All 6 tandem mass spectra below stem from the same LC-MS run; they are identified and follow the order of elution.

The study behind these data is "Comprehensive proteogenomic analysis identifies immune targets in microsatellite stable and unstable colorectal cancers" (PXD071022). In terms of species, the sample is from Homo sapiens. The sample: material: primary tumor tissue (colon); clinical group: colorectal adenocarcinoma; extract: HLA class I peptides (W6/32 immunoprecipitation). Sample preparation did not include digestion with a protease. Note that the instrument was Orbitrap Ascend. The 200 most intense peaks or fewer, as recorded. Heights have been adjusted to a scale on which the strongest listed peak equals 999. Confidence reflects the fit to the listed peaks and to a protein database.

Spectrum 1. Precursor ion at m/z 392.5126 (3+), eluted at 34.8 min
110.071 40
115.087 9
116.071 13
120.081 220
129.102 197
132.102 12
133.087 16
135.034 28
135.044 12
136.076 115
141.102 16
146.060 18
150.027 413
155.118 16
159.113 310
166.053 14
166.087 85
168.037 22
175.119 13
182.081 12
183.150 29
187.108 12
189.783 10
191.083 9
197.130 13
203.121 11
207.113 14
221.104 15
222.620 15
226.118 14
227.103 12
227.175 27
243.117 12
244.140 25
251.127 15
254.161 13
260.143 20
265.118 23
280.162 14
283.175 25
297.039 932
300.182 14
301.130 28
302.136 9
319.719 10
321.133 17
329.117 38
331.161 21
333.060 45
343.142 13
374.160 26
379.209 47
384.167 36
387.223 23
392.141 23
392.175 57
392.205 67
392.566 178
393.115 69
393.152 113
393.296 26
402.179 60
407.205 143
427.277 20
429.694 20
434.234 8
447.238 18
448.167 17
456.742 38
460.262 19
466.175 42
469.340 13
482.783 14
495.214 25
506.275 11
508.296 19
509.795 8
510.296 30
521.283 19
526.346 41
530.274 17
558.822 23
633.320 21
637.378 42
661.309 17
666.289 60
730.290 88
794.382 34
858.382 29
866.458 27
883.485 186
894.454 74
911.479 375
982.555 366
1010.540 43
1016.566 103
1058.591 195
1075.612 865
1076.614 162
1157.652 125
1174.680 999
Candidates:
1) SVMKTYHM[Oxidation]Y 90%
Modifications: oxidation on M8
Chemical formula: C52H78N12O15S2
Measured neutral mass: 1174.516 Da
Annotated peaks: 110.071 is imm. H, 136.076 is imm. Y, 159.113 is a2, 182.081 is y1, 187.108 is b2, 265.118 is y2-64, 329.117 is y2, 402.179 is y3-64, 429.694 is y6^2+, 448.167 is y3-18, 466.175 is y3, 495.214 is y7^2+, 666.289 is y5-64, 730.290 is y5, 794.382 is y6-64, 858.382 is y6

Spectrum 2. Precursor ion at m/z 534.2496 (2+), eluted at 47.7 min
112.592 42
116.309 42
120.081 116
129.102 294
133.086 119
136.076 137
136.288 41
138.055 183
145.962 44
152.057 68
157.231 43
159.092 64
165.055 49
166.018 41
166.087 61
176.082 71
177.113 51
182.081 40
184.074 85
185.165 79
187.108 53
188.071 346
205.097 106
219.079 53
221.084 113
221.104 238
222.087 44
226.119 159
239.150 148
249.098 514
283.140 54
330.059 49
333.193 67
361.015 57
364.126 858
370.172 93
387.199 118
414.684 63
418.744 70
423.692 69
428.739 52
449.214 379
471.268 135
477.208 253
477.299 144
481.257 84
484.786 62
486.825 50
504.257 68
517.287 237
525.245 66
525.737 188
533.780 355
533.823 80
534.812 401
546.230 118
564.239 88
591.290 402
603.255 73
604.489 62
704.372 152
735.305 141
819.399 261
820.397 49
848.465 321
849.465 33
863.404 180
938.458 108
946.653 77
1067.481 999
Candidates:
1) [Gln->pyro-Glu]-QHDISGNKW 99%
Modifications: cyclisation to pyroglutamate on the N-terminus
Chemical formula: C47H66N14O15
Measured neutral mass: 1066.485 Da
Annotated peaks: 159.092 is imm. W, 205.097 is y1, 221.104 is a2, 249.098 is b2, 333.193 is y2, 364.126 is b3, 387.199 is int. SGNK, 423.692 is b8-17^2+, 449.214 is a4, 477.208 is b4, 504.257 is y4, 525.245 is precursor-18^2+, 525.737 is precursor-17^2+, 546.230 is b5-18, 564.239 is b5, 591.290 is y5, 603.255 is b6-18, 704.372 is y6, 735.305 is b7, 819.399 is y7, 820.397 is y7 13C, 863.404 is b8, 938.458 is y8-18

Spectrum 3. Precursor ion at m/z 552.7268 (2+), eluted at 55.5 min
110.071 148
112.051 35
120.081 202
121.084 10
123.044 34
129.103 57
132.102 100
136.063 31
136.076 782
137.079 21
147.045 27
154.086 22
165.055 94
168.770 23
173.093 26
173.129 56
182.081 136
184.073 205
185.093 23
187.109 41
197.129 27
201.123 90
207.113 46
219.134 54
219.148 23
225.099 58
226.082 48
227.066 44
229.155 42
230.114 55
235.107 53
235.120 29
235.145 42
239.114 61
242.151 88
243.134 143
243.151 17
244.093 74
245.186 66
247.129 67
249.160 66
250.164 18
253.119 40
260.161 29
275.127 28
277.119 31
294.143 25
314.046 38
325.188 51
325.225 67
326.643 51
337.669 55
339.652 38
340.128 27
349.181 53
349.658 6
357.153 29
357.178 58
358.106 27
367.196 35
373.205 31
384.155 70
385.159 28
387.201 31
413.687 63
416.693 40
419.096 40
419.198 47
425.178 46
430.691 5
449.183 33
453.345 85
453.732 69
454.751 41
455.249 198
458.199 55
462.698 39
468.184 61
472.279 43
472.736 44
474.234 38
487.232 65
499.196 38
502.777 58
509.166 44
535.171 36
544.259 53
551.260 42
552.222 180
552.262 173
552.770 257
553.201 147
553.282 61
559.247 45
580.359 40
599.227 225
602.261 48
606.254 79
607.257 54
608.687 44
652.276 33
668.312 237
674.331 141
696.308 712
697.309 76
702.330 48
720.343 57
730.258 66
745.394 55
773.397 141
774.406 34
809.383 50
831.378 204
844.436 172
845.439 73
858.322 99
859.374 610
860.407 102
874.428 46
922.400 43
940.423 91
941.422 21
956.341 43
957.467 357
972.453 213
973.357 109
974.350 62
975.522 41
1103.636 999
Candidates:
1) SHDQMMQDI 90%
Modifications: none
Chemical formula: C43H69N13O17S2
Measured neutral mass: 1103.439 Da
Annotated peaks: 110.071 is imm. H, 132.102 is y1, 225.099 is b2, 226.082 is b4-17^2+, 247.129 is y2, 340.128 is b3, 357.178 is y3-18, 468.184 is b4, 599.227 is b5, 730.258 is b6, 858.322 is b7, 973.357 is b8

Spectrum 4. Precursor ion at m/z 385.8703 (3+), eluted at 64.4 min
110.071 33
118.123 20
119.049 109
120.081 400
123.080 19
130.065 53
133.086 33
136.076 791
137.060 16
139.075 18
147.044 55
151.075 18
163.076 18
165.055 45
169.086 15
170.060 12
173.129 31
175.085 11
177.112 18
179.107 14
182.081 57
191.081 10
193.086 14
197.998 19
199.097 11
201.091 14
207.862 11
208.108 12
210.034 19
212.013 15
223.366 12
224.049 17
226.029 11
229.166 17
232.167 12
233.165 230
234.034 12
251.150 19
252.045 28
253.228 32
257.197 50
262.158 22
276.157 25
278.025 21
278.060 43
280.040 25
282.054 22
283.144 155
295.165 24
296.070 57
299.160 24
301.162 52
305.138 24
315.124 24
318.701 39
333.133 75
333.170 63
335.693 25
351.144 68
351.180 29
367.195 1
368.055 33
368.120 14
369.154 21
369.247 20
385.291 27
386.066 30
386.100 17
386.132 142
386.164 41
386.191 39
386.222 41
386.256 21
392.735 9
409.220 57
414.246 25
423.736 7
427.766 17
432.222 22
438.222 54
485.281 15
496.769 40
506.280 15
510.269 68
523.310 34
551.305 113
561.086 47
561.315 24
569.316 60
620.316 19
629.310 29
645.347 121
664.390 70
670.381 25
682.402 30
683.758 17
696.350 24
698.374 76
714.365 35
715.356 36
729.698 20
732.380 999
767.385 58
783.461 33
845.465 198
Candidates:
1) YFISGRHLY 99%
Modifications: none
Chemical formula: C56H78N14O13
Measured neutral mass: 1154.589 Da
Annotated peaks: 110.071 is imm. H, 120.081 is imm. F, 136.076 is imm. Y, 182.081 is y1, 251.150 is int. HL, 283.144 is a2, 295.165 is y2, 301.162 is int. SGR, 414.246 is int. ISGR, 432.222 is y3, 438.222 is int. SGRH, 496.769 is y8^2+, 645.347 is y5, 714.365 is y6-18, 715.356 is y6-17, 732.380 is y6, 845.465 is y7

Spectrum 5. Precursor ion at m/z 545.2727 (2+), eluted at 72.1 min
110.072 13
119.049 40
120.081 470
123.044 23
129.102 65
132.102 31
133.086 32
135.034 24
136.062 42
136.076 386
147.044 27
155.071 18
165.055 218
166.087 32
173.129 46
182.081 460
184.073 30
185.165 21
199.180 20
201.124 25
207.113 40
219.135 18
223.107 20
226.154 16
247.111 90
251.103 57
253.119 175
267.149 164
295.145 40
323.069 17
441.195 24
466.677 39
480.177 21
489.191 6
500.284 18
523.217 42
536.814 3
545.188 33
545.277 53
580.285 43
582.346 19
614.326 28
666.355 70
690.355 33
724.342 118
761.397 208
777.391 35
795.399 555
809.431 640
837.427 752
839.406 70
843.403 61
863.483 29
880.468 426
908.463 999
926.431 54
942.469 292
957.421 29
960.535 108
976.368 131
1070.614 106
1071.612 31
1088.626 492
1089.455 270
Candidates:
1) FFERSGLAY 99%
Modifications: none
Chemical formula: C52H72N12O14
Measured neutral mass: 1088.531 Da
Annotated peaks: 120.081 is imm. F, 136.076 is imm. Y, 182.081 is y1, 253.119 is y2, 267.149 is a2, 295.145 is b2, 580.285 is b4, 666.355 is y6, 724.342 is b6, 777.391 is y7-18, 795.399 is y7, 809.431 is a7, 837.427 is b7, 880.468 is a8, 908.463 is b8, 942.469 is y8

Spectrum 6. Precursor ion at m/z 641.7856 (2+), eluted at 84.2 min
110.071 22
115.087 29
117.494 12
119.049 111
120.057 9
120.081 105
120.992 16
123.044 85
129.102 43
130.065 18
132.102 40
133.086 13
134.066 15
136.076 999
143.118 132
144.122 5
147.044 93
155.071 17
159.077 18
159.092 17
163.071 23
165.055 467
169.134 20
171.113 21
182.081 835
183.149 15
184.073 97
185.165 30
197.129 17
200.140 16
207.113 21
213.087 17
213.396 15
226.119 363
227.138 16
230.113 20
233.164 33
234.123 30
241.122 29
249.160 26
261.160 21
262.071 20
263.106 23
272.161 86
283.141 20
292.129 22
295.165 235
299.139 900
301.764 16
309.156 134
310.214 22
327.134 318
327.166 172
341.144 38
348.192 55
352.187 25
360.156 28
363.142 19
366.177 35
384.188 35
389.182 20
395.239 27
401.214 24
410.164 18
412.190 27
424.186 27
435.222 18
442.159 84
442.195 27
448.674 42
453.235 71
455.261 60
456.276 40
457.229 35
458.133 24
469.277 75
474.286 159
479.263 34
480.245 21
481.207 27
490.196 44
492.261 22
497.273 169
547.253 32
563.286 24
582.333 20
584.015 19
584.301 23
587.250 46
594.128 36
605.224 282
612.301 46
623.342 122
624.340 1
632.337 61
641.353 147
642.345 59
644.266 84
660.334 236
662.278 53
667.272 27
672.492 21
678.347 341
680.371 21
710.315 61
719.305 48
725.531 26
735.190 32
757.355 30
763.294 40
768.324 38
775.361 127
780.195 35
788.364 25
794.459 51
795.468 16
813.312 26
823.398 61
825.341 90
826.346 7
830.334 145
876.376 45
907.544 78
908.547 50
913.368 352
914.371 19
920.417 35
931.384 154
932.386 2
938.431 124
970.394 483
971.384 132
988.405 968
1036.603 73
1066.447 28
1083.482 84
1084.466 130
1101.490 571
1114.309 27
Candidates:
1) YYYDPQTGLY 99%
Modifications: none
Chemical formula: C62H79N11O19
Measured neutral mass: 1281.557 Da
Annotated peaks: 136.076 is imm. Y, 143.118 is int. GL-28, 144.122 is int. GL-28 13C, 159.077 is int. TG, 171.113 is int. GL, 182.081 is y1, 213.087 is int. DP, 226.119 is int. PQ, 230.113 is int. QT, 272.161 is int. TGL, 295.165 is y2, 299.139 is a2, 309.156 is int. PQT-18, 327.134 is b2, 327.166 is int. PQT, 341.144 is int. DPQ, 352.187 is y3, 384.188 is int. PQTG, 435.222 is y4-18, 442.159 is int. YYD, 442.195 is int. DPQT, 453.235 is y4, 490.196 is b3, 497.273 is int. PQTGL, 563.286 is y5-18, 605.224 is b4, 660.334 is y6-18, 678.347 is y6, 775.361 is y7-18, 813.312 is b6-17, 830.334 is b6, 913.368 is b7-18, 914.371 is b7-18 13C, 931.384 is b7, 932.386 is b7 13C, 938.431 is y8-18, 970.394 is b8-18, 971.384 is b8-17, 988.405 is b8, 1083.482 is b9-18, 1084.466 is b9-17, 1101.490 is b9